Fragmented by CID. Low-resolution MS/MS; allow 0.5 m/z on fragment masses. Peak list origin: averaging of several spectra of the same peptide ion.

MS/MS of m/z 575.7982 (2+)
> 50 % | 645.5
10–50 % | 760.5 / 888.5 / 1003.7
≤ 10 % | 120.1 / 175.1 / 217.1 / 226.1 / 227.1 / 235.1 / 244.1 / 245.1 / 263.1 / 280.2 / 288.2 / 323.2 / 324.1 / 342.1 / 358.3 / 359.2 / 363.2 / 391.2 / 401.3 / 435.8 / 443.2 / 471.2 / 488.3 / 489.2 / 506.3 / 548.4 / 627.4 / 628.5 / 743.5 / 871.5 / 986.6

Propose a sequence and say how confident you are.
FDQDPFLLR - confident, 99%

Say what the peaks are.
175.1 y_1+, 235.1 a_2+, 263.1 b_2+, 288.2 y_2+, 323.2 y_5++, 363.2 a_3+, 391.2 b_3+, 401.3 y_3+, 435.8 y_7-H2O++, 489.2 b_4-NH3+, 506.3 b_4+, 548.4 y_4+, 628.5 y_5-NH3+, 645.5 y_5+, 760.5 y_6+, 871.5 y_7-NH3+, 888.5 y_7+, 1003.7 y_8+